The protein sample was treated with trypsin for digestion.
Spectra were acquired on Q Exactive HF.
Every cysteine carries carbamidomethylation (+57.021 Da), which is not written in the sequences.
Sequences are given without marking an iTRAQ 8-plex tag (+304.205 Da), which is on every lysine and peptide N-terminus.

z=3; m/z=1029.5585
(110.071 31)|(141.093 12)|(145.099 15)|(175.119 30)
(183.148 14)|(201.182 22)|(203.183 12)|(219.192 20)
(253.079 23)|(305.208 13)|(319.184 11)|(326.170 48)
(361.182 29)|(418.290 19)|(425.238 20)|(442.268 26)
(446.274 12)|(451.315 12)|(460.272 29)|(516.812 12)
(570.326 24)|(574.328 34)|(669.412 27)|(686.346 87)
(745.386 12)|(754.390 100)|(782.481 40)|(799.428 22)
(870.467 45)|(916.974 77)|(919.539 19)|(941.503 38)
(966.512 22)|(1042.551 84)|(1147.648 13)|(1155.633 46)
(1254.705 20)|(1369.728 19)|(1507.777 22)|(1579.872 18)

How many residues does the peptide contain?
26 residues.

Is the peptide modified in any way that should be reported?
The answer is no.

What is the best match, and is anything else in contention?
* HQVLHLDSTGDPLDVITAAIPVEGER, 99%

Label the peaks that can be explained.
{"y1": 175.119, "y3": 361.182, "y6": 686.346, "y7": 799.428, "y8": 870.467, "y9": 941.503, "y10": 1042.551, "y11": 1155.633, "y12": 1254.705, "y13": 1369.728, "y15": 1579.872, "b1": 442.268, "b2": 570.326, "b4": 782.481, "b5": 919.539, "b5^2": 460.272, "b6^2": 516.812, "b7": 1147.648, "b7^2": 574.328, "b11": 1507.777, "b11^2": 754.390, "b14^2": 916.974, "b15^2": 966.512, "b11-H2O^2": 745.386, "int. DPL": 326.170, "int. PLDV": 425.238, "imm H": 110.071}